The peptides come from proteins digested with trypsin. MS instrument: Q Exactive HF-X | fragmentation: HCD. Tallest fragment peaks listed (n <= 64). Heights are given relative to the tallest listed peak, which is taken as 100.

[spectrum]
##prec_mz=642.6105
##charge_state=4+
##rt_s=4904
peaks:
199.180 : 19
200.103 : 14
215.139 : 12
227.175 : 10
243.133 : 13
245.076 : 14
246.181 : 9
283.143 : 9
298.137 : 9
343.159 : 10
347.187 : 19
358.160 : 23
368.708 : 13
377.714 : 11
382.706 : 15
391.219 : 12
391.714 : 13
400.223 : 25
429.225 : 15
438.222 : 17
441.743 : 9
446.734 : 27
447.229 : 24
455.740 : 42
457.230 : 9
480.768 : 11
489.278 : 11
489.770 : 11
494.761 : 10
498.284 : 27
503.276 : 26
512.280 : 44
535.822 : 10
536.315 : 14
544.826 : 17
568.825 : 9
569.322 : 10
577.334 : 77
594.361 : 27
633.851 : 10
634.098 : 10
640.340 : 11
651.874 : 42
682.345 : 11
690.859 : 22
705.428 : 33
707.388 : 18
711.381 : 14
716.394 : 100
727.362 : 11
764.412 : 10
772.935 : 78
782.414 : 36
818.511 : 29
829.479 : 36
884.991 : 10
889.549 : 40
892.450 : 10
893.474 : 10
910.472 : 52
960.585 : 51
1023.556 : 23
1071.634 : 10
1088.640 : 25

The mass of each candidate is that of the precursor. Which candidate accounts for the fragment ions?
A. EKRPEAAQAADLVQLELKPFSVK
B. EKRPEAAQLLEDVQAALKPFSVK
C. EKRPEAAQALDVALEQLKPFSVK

Candidate B, EKRPEAAQLLEDVQAALKPFSVK. b and y ions matched to peaks: 12 for A, 23 for B and 12 for C.

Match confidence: 99%
Peak labels: 199.180 [int LL-CO] | 200.103 [int AQ] | 215.139 [int LE-CO] | 227.175 [int LL] | 243.133 [int LE] | 245.076 [int ED] | 246.181 [y2] | 298.137 [int PEA] | 343.159 [int DVQ] | 347.187 [b6-H2O++] | 358.160 [int LED] | 382.706 [b7-H2O++] | 391.714 [b7++] | 446.734 [b8-H2O++] | 447.229 [b8-NH3++] | 455.740 [b8++] | 457.230 [int LEDV] | 503.276 [b9-H2O++] | 512.280 [b9++] | 535.822 [y10-H2O++] | 536.315 [y10-NH3++] | 544.826 [y10++] | 568.825 [b10++] | 569.322 [b10++ 13C] | 577.334 [y5] | 594.361 [y11++] | 640.340 [b5] | 651.874 [y12++] | 682.345 [b12-NH3++] | 690.859 [b12++] | 705.428 [y6] | 707.388 [y13-H2O++] | 711.381 [b6] | 716.394 [y13++] | 772.935 [y14++] | 782.414 [b7] | 818.511 [y7] | 829.479 [y15++] | 884.991 [y16-NH3++] | 889.549 [y8] | 910.472 [b8] | 960.585 [y9] | 1023.556 [b9] | 1088.640 [y10]